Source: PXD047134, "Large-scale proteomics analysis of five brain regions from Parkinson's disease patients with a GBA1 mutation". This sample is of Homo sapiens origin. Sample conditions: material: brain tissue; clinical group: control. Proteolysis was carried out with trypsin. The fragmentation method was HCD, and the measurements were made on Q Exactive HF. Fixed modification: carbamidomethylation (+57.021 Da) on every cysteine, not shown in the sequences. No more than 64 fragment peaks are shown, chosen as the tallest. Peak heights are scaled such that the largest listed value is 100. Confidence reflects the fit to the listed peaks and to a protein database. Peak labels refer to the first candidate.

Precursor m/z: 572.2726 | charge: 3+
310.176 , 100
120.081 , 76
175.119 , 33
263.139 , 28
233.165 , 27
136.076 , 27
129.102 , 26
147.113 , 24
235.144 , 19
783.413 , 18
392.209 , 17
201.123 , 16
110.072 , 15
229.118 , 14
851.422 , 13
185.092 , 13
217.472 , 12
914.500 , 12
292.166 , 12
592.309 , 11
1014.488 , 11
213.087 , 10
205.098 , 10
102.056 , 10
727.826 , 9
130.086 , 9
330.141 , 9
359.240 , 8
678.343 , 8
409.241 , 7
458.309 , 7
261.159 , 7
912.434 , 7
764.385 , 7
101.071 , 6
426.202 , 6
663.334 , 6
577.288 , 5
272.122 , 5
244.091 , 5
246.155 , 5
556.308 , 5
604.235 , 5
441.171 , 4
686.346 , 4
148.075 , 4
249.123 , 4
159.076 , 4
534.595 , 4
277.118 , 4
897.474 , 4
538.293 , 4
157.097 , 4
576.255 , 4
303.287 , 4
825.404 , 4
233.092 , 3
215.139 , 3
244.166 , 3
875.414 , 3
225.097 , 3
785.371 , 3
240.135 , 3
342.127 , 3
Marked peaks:
mz,ion
110.072,H immonium
120.081,F immonium
136.076,Y immonium
175.119,y1
233.165,a2
261.159,b2
441.171,int DTSH
592.309,y6
663.334,y7
727.826,y14^2
764.385,y8
851.422,y9
1014.488,y10
Best hit: FLDTSHYSTAGSSSVR [90%]
Modified residues: none; Elemental formula: C73H111N21O27; Calculated mass: 1713.7958 Da; Backbone bonds with an ion: 7 of 15; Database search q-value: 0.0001; Protein match: Exocyst complex component 4 (EXOC4, Q96A65); Residues: 241-256; Observed mass: 1713.796 Da